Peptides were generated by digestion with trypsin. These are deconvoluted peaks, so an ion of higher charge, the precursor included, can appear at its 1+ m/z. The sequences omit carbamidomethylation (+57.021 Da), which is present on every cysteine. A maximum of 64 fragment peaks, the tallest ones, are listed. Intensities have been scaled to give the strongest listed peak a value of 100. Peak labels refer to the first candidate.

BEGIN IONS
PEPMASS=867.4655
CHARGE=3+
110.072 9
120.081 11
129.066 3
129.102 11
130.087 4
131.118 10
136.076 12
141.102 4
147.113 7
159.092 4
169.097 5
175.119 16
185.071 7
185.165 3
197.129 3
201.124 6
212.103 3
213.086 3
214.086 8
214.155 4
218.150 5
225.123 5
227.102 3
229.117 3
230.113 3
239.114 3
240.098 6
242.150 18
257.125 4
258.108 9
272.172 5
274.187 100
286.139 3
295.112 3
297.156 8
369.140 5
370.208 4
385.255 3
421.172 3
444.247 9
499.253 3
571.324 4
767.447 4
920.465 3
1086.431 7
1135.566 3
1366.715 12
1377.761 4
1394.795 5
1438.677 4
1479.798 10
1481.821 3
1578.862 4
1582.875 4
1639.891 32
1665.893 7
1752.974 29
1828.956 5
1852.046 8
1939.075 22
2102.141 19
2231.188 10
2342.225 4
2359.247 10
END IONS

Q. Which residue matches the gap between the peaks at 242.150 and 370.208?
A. Observed 128.058, residue mass 128.059, matched to glutamine (Q).

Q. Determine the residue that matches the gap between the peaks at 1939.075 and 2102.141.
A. The difference is 163.066, which corresponds to tyrosine (Y), residue mass 163.063.

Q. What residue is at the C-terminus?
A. R (arginine).

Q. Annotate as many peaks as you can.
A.
175.119  y1 +R
274.187  y2 +V
767.447  y7
1394.795  y13
1481.821  y14 +S
1582.875  y15 +T
1639.891  y16 +G
1752.974  y17 +I
1852.046  y18 +V
1939.075  y19 +S
2102.141  y20 +Y
2231.188  y21 +E
2359.247  y22 +Q
242.150  b2 +LQ
370.208  b3 +Q
499.253  b4 +E
1377.761  y13-NH3
2342.225  y22-NH3
225.123  b2-NH3
214.155  a2
141.102  internal PA-CO
169.097  internal PA
230.113  internal QE-CO
240.098  internal QE-H2O
257.125  internal QQ
258.108  internal QE
286.139  internal TSP
421.172  internal QEY
120.081  imm(F)
136.076  imm(Y)

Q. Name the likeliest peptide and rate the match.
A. LQQEYSVIGTSPGLGFRPLPADVR
ID confidence: secure, 99%
Runners-up: n/a

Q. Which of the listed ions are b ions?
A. b2, b3 and b4.

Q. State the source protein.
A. SFRICE_011454 (LOC118273245, A0A2H1V2Z3, Spodoptera frugiperda), residues 83 to 106.

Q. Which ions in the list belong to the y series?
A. y1, y2, y7, y13, y14, y15, y16, y17, y18, y19, y20, y21 and y22.